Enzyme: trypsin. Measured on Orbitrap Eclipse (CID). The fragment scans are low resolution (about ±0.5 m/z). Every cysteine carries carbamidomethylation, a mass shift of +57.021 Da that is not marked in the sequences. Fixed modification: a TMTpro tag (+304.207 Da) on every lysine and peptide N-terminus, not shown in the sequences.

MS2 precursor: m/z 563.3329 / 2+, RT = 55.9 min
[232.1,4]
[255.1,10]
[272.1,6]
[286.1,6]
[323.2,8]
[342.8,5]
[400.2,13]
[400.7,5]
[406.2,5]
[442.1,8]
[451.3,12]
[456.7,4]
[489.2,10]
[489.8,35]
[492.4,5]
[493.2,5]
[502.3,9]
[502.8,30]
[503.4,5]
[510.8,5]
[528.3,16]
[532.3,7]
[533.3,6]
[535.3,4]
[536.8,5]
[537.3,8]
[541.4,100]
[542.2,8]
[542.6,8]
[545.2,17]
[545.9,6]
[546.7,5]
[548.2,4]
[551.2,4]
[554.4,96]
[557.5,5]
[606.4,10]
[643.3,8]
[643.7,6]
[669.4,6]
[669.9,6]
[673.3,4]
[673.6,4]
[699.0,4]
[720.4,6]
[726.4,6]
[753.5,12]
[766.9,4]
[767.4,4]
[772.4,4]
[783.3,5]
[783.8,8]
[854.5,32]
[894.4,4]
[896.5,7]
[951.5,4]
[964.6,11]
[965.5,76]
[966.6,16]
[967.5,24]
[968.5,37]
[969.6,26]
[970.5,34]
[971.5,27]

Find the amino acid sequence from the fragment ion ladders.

The precursor appears at m/z 563.3329 with charge 2+; its neutral mass is 1124.651 Da.

b ladder, starting at 1.007 for a proton, read from the N-terminus:
b1 406.2: +405.2 = T with the terminal +304.21
b3 606.4: +200.2 = a mass that would fit A + E, or L/I + S, or T + V
b4 753.5: +147.1 = F
b5 854.5: +101.0 = T
b6 951.5: +97.0 = P
Interval from the last b ion to the full peptide (MH+ less H2O): 156.1 = R

What the steps support is T[200.2]FTPR; they leave the rest open.

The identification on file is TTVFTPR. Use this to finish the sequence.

Gap 200.2 -> TV (200.116)
Whole peptide: calculated 1124.651 Da, measured 1124.651.

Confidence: 95%
Explained peaks: 255.1 (y2-NH3), 272.1 (y2), 406.2 (b1), 489.2 (b2-H2O), 502.3 (y4-H2O), 554.4 (prec-H2O²⁺), 606.4 (b3), 720.4 (y6), 753.5 (b4), 854.5 (b5), 951.5 (b6)